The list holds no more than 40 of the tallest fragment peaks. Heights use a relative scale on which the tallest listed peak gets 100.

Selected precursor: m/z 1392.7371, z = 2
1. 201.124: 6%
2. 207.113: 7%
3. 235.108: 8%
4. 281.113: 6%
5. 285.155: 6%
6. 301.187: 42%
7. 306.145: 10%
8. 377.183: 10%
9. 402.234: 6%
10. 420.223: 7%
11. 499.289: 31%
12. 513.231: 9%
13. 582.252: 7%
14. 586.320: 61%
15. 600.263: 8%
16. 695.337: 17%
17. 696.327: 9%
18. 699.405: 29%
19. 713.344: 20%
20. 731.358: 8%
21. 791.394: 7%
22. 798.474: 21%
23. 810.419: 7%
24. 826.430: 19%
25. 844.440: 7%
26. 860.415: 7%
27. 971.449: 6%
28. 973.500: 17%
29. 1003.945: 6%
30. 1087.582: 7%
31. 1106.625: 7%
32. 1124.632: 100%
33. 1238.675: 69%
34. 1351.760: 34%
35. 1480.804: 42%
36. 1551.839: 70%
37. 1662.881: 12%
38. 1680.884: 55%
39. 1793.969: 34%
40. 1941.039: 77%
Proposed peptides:
1) LSIDSNTIFLEAELNPTQVISPTPGK (firm)
PTMs: none | Elemental formula: C124H202N30O42 | Calculated mass: 2783.4593 Da | Precursor mass error: +0.1 ppm | Explained intensity: 84% | Backbone bonds with an ion: 16 of 25 | Organism: Saccharomyces cerevisiae | Order taken from the database: L1-S2, I3-T7, P16-Q18, P24-K26
Annotation:
  301.187 y3
  402.234 y4
  499.289 y5
  586.320 y6
  699.405 y7
  798.474 y8
  1124.632 y11
  1238.675 y12
  1351.760 y13
  1480.804 y14
  1551.839 y15
  1680.884 y16
  1793.969 y17
  1941.039 y18
  201.124 b2
  731.358 b7
  844.440 b8
  1106.625 y11-H2O
  1662.881 y16-H2O
  713.344 b7-H2O
  826.430 b8-H2O
  973.500 b9-H2O

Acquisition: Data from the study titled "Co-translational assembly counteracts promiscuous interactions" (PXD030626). Sample: Saccharomyces cerevisiae. Sample conditions: material: affinity pull-down eluate. The proteins had been digested by trypsin. MS instrument: Orbitrap Fusion Lumos. Fragment m/z values are singly charged equivalents where a charge could be assigned, and as recorded otherwise.